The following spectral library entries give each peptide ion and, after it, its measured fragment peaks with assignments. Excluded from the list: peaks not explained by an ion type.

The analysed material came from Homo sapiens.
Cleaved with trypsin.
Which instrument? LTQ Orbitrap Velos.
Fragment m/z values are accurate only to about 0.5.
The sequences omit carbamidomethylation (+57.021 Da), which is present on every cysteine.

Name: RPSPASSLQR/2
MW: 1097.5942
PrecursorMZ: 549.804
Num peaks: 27
157.11 9 y1-18
175.08 43 y1
226.17 9 a2
237.21 15 b2-17
254.20 19 b2
286.24 14 y2-17
379.71 21 y7^2+
421.34 33 b4-17
509.31 29 b5
579.40 13 b6-17
590.30 56 y5
591.34 13 y5 isotope
596.37 22 b6
661.53 24 y6
665.44 27 b7-18
683.34 42 b7
758.46 84 y7
759.56 39 y7 isotope
796.51 42 b8
827.55 14 y8-18
845.60 34 y8
846.53 12 y8 isotope
907.54 21 b9-17
924.62 72 b9
925.56 51 b9 isotope
942.60 100 y9
943.54 50 y9 isotope
Certainty: very strong, 99%